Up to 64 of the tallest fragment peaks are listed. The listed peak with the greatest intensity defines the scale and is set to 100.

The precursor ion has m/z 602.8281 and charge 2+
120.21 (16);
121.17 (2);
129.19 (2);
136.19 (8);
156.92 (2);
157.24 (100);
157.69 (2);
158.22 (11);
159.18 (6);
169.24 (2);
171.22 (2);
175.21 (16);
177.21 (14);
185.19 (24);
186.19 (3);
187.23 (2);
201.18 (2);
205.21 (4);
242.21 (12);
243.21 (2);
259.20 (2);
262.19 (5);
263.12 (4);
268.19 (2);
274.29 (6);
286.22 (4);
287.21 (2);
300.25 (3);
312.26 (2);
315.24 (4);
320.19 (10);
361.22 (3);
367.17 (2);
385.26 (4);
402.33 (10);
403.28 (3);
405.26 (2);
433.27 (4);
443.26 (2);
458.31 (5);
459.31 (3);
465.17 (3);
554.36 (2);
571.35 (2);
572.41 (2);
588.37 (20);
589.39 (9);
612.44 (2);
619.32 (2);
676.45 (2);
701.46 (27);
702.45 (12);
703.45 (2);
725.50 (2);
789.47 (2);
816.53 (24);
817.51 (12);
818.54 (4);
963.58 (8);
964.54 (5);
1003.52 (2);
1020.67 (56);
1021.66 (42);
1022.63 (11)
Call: AIGFDLWQVR
Estimated confidence: high, 99%
Mods: none
Elemental formula: C57H85N15O14
Calculated monoisotopic mass: 1203.6400 Da
Precursor error: +1.3 ppm
Explained intensity: 72%
Cleavages seen: 8 of 9
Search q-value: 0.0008
Annotated peaks: imm F (120.21) | a2 (157.24) | y1 (175.21) | b2 (185.19) | b3 (242.21) | y2 (274.29) | a4 (361.22) | y3-NH3 (385.26) | y3 (402.33) | y3 13C (403.28) | y4-NH3 (571.35) | y4 (588.37) | y4 13C (589.39) | y5 (701.46) | y5 13C (702.45) | y6 (816.53) | y6 13C (817.51) | y7 (963.58) | y7 13C (964.54) | y8 (1020.67) | y8 13C (1021.66)

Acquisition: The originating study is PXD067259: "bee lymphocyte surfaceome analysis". The sample under study is from Apis mellifera. Recorded for this sample: material: hemocytes; extract: cell-surface tryptic shaving peptides. Proteolytic enzyme: trypsin. Setup: Orbitrap Exploris 240, HCD. Fragments were measured at unit resolution, so match them within 0.5 m/z.